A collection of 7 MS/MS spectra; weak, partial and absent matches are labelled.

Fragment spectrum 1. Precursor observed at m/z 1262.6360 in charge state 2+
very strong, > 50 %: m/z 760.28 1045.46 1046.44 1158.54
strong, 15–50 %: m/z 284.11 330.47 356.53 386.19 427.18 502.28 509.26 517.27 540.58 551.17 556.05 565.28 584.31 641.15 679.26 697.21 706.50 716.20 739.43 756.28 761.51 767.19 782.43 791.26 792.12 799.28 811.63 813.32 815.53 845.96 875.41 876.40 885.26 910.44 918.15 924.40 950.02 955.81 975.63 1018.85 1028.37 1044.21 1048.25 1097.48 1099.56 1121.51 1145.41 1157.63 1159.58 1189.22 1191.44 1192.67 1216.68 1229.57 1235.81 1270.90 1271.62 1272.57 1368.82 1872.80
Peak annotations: none made
Proposed peptide: not identified

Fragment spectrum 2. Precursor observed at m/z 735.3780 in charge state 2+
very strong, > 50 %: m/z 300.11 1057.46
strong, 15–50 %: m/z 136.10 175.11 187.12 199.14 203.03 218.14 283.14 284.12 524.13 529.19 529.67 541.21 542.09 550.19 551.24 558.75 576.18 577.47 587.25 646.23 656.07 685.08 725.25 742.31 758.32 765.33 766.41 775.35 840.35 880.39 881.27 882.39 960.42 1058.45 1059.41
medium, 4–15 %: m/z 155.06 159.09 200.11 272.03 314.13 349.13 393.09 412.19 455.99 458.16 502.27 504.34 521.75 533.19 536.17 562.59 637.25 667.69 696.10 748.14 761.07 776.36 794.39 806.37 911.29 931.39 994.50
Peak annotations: none made
Proposed peptide: no reliable match

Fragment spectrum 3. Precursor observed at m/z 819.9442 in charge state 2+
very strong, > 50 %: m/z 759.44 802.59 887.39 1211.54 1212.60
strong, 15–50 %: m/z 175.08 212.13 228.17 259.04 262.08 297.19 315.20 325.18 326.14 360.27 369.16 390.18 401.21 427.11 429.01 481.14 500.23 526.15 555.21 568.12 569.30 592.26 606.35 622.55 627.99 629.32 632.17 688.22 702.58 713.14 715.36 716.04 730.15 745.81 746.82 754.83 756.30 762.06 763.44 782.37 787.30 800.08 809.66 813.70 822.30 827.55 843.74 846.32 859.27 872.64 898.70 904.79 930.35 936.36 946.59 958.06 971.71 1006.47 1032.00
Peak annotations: 175.08 is y1, 262.08 is y2, 887.39 is y8, 1211.54 is y11, 606.35 is y11^2, 763.44 is y14^2, 228.17 is b2, 315.20 is b3, 297.19 is b3-18, 946.59 is b9-17, 1212.60 is y11+i
Proposed peptide: INSLPNLPNLSDVSR
Chance of being right: 90%
Share of listed intensity explained: 24%
Bonds covered: 7 of 14
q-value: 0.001
From protein: Metallophosphoesterase (Tery_3391, Q10Z32)
Taxon: Trichodesmium erythraeum

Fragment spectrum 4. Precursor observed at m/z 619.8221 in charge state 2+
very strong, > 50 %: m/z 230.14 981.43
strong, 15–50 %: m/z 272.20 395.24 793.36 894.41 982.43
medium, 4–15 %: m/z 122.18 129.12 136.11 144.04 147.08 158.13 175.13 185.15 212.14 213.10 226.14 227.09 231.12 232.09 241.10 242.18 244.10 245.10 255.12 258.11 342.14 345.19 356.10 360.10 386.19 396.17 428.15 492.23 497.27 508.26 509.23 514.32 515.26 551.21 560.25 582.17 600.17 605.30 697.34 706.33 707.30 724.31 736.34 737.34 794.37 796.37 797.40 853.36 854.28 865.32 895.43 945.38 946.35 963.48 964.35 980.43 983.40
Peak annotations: none made
Proposed peptide: unknown

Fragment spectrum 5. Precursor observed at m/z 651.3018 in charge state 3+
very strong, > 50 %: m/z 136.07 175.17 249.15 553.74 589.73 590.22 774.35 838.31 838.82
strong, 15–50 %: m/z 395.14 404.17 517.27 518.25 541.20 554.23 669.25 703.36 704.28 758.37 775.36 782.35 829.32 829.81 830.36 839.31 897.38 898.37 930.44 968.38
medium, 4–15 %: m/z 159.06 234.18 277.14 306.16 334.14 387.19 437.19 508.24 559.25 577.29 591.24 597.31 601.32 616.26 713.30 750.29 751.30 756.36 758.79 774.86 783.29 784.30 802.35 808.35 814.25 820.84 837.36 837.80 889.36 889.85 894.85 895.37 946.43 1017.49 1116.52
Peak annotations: none made
Proposed peptide: none found

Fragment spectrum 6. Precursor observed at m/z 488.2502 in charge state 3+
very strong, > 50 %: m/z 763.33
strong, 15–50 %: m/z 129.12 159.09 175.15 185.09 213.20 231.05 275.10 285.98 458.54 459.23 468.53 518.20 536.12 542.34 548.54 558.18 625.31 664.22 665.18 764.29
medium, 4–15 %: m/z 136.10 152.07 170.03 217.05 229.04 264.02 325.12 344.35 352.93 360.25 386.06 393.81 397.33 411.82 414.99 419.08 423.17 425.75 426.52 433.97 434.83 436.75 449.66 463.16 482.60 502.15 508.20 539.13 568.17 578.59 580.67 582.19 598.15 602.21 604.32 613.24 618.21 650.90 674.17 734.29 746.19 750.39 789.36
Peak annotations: none made
Proposed peptide: unassigned

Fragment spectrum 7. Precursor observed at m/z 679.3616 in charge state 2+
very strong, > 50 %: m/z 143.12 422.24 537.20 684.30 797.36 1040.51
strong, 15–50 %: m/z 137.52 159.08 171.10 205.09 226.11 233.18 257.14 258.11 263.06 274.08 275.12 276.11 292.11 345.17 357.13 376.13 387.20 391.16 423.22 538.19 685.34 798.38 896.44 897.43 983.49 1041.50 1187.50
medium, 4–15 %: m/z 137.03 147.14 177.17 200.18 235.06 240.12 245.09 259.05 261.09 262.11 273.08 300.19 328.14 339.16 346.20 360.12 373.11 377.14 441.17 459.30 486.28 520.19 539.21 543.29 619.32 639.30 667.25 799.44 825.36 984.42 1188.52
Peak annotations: none made
Proposed peptide: no peptide assigned

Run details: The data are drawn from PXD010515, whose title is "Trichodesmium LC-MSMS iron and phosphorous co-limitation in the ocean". The biological material was derived from Trichodesmium erythraeum IMS101. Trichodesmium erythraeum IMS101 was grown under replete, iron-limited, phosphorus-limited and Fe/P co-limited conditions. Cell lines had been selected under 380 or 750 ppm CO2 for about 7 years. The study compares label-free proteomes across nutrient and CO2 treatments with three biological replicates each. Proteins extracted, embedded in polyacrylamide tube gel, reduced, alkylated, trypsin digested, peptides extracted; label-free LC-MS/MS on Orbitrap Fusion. Experimental condition: strain: IMS101. Digestion was done with trypsin. The instrument was Orbitrap Fusion. Expect fragment mass errors of up to 0.5 m/z.